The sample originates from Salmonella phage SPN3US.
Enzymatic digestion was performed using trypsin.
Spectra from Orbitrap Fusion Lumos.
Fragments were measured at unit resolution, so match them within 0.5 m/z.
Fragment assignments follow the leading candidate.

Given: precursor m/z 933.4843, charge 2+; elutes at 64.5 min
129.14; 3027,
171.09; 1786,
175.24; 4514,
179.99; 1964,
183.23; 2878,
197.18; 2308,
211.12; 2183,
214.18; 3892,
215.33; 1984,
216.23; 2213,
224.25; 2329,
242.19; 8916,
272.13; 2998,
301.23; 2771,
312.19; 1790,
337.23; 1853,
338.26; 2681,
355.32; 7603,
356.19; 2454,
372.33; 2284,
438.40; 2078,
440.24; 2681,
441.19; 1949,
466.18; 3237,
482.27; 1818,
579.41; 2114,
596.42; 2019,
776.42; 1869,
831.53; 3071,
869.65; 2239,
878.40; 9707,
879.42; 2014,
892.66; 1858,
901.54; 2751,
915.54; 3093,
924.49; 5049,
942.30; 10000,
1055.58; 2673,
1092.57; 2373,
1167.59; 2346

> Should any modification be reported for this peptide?
Reportable modification: yes; oxidation on M11.

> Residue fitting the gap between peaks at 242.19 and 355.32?
The separation is 113.13, consistent with leucine or isoleucine (L/I) at residue mass 113.08.

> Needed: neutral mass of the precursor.
(m/z − 1.00728) × 2 = 1864.954 Da.

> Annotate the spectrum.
[(175.24, "y1 +R"), (312.19, "y2 +H"), (440.24, "y3 +Q"), (942.30, "y7"), (1055.58, "y8 +L"), (869.65, "y14++"), (242.19, "b2 +QL"), (355.32, "b3 +I"), (596.42, "b5 +QL"), (224.25, "b2-H2O"), (337.23, "b3-H2O"), (338.26, "b3-NH3"), (466.18, "b4-NH3"), (579.41, "b5-NH3"), (214.18, "a2"), (356.19, "b3 13C")]

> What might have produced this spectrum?
1) QLIQLNTLPEM(+15.99)EQHR (confidence 99%)

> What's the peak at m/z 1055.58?
Peak at m/z 1055.58, assigned y8: the last 8 residues (LPEMEQHR), charge 1+.

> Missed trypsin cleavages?
None were missed.

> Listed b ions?
b2, b3 and b5.

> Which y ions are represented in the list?
y1, y2, y3, y7, y8 and y14.